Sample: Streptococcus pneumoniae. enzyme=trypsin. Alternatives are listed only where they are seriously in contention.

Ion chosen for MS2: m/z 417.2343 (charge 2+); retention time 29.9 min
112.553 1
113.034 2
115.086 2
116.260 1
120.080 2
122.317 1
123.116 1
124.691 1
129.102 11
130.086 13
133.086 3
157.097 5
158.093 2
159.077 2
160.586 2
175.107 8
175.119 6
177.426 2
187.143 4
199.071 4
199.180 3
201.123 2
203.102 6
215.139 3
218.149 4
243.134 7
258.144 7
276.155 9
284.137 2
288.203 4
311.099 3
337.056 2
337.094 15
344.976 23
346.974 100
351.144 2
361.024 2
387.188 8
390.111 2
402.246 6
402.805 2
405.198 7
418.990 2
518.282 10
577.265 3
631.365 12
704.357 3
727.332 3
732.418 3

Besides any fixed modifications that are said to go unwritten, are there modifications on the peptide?
No reportable modification.

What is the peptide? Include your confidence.
TTIIEEK - 0.99

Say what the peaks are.
129.102,y1-H2O+
130.086,y1-NH3+
175.107,a2+
203.102,b2+
258.144,y2-H2O+
276.155,y2+
387.188,y3-H2O+
405.198,y3+
518.282,y4+
631.365,y5+
732.418,y6+